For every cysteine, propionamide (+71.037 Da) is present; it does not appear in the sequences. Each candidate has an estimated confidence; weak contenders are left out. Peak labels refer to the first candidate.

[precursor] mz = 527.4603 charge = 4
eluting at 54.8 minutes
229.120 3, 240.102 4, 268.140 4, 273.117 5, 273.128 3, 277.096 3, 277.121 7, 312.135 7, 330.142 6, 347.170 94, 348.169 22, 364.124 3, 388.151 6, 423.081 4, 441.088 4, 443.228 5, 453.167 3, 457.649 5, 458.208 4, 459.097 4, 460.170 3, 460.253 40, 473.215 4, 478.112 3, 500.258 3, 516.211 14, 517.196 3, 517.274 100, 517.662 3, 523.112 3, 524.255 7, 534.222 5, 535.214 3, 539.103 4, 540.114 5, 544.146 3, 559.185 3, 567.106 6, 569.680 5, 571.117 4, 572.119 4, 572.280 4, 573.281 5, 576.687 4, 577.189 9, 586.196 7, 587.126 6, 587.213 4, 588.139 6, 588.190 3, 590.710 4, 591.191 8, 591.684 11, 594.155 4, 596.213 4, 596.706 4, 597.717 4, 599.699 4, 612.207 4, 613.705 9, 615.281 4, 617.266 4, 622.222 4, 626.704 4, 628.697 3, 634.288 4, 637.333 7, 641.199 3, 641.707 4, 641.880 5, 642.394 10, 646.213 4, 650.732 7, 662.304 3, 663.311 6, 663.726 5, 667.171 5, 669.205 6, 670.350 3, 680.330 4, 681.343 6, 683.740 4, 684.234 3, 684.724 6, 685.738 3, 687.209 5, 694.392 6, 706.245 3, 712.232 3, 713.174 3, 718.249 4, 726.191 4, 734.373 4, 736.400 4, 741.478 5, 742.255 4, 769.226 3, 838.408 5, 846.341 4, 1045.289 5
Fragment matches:
ion	m/z
int(EV)	229.120
y2-NH3+	273.117
int(FE)	277.121
y3-NH3+	330.142
y3+	347.170
y4-NH3+	443.228
y4+	460.253
y5+	517.274
b4+	587.126
b9++	599.699
b10-NH3++	626.704
y6-NH3+	663.311
b11++	663.726
y6+	680.330
y8+	838.408
Sequences that fit: {"QEFEVMEDHAGTYGLGDR + an iron(III) ion in place of three protons (+52.911 Da) (site open)": 0.40}
Precursor neutral mass: 2105.812 Da

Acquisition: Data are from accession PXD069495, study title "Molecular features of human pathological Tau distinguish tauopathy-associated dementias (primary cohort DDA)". The sample comes from Homo sapiens. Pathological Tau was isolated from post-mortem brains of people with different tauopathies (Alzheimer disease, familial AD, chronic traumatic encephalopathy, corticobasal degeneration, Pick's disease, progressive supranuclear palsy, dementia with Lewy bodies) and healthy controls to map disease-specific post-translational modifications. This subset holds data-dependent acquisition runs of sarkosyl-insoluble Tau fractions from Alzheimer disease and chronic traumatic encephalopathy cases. Conditions of this sample: material: cerebral cortex; clinical group: Alzheimer disease; extract: sarkosyl-insoluble fraction. The protease here was trypsin. The measurements were made on timsTOF Pro.